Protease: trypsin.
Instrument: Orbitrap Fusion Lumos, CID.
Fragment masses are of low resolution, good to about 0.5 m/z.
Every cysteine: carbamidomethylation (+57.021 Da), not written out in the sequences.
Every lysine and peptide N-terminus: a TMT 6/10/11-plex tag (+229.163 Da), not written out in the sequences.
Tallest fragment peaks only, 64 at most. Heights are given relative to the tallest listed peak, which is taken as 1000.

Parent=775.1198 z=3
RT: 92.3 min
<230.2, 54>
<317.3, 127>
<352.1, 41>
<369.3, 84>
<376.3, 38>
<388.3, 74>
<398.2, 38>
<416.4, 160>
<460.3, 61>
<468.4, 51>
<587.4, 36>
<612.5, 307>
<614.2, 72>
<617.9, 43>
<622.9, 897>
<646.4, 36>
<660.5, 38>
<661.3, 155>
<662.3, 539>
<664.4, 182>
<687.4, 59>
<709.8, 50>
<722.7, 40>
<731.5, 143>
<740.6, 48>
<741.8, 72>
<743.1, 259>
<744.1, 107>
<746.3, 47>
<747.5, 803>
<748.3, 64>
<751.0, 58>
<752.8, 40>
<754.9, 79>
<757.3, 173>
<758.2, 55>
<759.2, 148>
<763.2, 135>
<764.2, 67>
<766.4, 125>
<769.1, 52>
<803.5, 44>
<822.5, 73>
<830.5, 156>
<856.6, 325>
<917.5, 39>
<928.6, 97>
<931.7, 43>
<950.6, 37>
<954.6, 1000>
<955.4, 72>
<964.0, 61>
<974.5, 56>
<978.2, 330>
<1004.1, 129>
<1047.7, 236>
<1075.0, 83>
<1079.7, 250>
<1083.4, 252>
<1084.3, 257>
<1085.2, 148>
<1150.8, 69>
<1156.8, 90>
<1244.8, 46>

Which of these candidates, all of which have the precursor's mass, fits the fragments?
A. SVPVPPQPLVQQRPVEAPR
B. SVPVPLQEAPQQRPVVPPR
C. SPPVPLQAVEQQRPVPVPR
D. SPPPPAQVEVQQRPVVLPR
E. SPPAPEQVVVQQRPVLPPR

B fits best.

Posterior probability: 99%
Matched peaks: 369.3 is y3+, 468.4 is y4+, 664.4 is y6+, 587.4 is y10++, 1244.8 is y11+, 622.9 is y11++, 687.4 is y12++, 856.6 is y15++, 954.6 is y17++, 1004.1 is y18++, 317.3 is b1+, 416.4 is b2+, 612.5 is b4+, 822.5 is b6+, 950.6 is b7+, 1079.7 is b8+, 1150.8 is b9+, 830.5 is b13++, 928.6 is b15++, 978.2 is b16++, 1075.0 is b18++, 931.7 is y8-NH3+, 1156.8 is y10-NH3+, 388.3 is a2+